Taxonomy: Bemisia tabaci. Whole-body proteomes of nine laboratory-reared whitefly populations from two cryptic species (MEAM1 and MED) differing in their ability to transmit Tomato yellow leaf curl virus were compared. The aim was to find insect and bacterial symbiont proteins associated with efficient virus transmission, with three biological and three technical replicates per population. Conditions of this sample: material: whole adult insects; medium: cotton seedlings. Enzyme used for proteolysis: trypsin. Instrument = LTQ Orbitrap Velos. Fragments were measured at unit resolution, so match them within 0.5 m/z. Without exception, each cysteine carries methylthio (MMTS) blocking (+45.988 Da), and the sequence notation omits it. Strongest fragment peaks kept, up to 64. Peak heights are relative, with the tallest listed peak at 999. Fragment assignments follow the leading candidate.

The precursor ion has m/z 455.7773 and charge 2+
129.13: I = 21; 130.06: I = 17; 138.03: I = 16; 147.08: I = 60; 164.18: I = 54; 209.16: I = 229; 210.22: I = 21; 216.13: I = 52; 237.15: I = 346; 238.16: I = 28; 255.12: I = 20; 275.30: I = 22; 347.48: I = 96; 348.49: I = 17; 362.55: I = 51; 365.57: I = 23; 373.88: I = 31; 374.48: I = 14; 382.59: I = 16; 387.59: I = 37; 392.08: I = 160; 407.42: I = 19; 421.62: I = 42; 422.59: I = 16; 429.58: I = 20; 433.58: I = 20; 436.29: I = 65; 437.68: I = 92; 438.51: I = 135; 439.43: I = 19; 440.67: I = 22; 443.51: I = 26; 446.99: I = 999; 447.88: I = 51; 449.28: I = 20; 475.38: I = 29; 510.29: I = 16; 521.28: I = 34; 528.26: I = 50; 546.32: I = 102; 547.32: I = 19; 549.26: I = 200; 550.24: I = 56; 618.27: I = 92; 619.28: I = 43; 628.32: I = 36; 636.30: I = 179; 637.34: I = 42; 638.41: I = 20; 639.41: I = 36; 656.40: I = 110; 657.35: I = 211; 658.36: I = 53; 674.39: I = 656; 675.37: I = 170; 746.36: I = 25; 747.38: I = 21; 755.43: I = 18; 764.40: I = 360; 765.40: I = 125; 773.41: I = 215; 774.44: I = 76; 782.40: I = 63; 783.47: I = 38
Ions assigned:
y1 +K 147.08
y4 +LSK 475.38
y5 +A 546.32
y6 +Q 674.39
y7 +V 773.41
b2 +HV 237.15
b4 +QA 436.29
b5 +L 549.26
b6 +S 636.30
b7 +K 764.40
y1-H2O 129.13
y5-H2O 528.26
y6-H2O 656.40
y6-NH3 657.35
b6-H2O 618.27
b7-H2O 746.36
a2 209.16
a5 521.28
precursor-H2O++ 446.99
y5 M+1 547.32
b5 M+1 550.24
b6 M+1 637.34
y6-NH3 M+1 658.36
y6 M+1 675.37
b7 M+1 765.40
y7 M+1 774.44
Call: HVQALSKK
Confidence: 0.99
Theoretical neutral mass: 909.5396 Da
Precursor error: +0.5 ppm
Explained intensity: 76%
Cleavages seen: 7 of 7
Source protein: Isopropylmalate dehydrogenase-like domain-containing protein (BEMITA_LOCUS13554, A0A9P0F7K2)
Residues the ladder does not order: none